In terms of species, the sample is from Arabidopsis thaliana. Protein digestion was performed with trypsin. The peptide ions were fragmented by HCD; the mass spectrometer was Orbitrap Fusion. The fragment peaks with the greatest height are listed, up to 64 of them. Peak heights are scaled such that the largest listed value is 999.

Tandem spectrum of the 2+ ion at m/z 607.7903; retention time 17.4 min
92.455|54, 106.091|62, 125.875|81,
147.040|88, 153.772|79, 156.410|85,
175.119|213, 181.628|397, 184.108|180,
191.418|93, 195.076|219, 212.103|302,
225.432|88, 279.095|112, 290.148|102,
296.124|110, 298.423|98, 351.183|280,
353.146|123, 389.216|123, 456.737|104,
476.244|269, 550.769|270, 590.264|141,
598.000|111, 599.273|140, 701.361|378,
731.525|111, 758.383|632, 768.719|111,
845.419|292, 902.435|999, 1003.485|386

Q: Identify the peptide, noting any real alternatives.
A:
1) NPTGSGPQSVDR, probability 99%

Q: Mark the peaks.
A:
175.119 y1
184.108 a2
195.076 b2-17
212.103 b2
290.148 y2
296.124 b3-17
351.183 y6^2
353.146 b4-17
389.216 y3
476.244 y4
550.769 y11^2
599.273 prec-17^2
701.361 y6
758.383 y7
845.419 y8
902.435 y9
1003.485 y10